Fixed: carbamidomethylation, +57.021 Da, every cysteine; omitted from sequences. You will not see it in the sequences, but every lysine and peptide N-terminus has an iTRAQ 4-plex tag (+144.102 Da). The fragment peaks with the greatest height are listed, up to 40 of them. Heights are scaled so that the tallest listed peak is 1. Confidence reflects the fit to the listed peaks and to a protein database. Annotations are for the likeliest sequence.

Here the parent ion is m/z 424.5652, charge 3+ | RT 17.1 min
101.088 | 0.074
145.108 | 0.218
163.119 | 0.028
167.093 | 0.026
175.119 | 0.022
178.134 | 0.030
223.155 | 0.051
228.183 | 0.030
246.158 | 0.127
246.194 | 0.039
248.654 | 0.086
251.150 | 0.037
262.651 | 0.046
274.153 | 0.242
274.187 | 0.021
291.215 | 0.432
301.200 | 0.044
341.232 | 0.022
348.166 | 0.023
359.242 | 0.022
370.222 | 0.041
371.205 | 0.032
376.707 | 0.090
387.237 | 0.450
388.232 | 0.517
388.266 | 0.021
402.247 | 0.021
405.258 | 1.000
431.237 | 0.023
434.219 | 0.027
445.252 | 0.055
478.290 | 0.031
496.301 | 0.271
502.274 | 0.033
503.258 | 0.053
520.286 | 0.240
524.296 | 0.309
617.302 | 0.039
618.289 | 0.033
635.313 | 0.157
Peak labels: 291.215 y1 +K; 405.258 y2 +N; 520.286 y3 +N[+0.9840]; 635.313 y4 +D; 274.153 b1 +E; 387.237 b2 +L; 524.296 b3 +H; 262.651 b3++; 376.707 b5++ +LD; 434.219 b6++ +N[+0.9840]; 274.187 y1-NH3; 388.232 y2-NH3; 502.274 y3-H2O; 503.258 y3-NH3; 617.302 y4-H2O; 618.289 y4-NH3; 246.158 a1; 359.242 a2; 496.301 a3; 223.155 LH-CO internal; 251.150 LH internal; 145.108 cleaved tag
Possible peptides:
* ELHLDN[+0.9840]NK	0.98
Bonds covered: 7 of 7; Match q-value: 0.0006; Neutral mass: 1270.674 Da; Stretches of unproven order: none

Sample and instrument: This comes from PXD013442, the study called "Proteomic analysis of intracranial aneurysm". The sample under study is from Homo sapiens. Conditions of this sample: material: brain vessel tissue; groups in itraq mix: control and three intracranial aneurysm subgroups (pooled). The sample was digested using trypsin. Fragmentation was carried out by HCD, with LTQ Orbitrap as the instrument.